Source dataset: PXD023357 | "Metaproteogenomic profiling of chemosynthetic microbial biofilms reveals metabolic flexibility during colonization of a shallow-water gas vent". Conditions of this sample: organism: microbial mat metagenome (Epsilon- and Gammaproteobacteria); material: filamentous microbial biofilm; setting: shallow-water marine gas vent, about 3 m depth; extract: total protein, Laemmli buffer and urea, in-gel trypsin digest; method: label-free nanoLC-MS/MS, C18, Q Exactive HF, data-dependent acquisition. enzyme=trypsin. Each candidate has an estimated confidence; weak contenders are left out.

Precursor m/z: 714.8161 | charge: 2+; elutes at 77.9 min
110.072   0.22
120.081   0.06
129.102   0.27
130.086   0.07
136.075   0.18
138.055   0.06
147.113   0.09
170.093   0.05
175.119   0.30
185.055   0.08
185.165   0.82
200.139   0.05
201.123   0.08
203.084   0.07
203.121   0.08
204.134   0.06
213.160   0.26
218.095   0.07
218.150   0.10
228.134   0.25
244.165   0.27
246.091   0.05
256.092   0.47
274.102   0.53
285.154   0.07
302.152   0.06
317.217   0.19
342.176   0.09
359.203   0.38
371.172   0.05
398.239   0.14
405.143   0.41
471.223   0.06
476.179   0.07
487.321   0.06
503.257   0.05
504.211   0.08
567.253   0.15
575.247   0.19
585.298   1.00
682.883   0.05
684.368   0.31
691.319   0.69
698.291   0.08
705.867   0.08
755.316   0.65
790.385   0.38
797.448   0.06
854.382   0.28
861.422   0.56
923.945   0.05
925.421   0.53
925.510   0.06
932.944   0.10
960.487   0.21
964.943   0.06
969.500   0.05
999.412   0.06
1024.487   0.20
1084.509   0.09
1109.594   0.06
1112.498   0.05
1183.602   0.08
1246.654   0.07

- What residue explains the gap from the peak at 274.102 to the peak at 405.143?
  The difference is 131.041, which corresponds to methionine (M), residue mass 131.040.

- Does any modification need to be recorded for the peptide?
  Yes, report oxidation on M11.

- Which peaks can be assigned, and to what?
  175.119 y1, 185.055 b2-H2O, 228.134 int(AVG), 246.091 int(GMG), 256.092 b3-H2O, 274.102 b3, 302.152 int(AMV), 405.143 b4, 503.257 y5-CH4SO, 504.211 b5, 567.253 y5, 575.247 b6, 691.319 y7-CH4SO, 698.291 y6, 755.316 y7, 790.385 y8-CH4SO, 854.382 y8, 861.422 y9-CH4SO, 925.421 y9, 960.487 y10-CH4SO, 1024.487 y10

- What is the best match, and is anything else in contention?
  DSAMVAVGMGM[+15.9949]TSR, firm

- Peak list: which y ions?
  y1, y5, y6, y7, y8, y9 and y10.

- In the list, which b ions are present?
  b3, b4, b5 and b6.